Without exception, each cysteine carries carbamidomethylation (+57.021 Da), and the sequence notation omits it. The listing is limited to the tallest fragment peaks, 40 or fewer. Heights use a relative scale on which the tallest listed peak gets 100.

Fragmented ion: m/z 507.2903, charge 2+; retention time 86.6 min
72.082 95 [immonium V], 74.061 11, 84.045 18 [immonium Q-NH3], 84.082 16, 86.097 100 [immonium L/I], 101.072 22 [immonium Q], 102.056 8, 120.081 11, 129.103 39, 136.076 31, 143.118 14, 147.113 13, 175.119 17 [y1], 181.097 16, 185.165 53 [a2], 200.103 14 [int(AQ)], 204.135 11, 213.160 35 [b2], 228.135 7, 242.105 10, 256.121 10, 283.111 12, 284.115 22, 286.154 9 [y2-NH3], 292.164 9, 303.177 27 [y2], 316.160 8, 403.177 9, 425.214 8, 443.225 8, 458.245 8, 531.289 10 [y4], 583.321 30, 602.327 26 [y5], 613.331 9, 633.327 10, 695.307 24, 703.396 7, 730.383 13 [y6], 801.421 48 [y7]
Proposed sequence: VLAQALDQR (secure, 99%)
PTMs: none; Calculated mass: 1012.5665 Da; Matched intensity: 57%; Order not fixed by the main ion series: V1-L2, L6-D7

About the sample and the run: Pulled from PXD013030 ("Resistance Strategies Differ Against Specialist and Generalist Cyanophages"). Conditions of this sample: organism: Synechococcus; treatment: cyanophage infection. The protein sample was treated with trypsin for digestion. Which instrument and fragmentation? Q Exactive and HCD.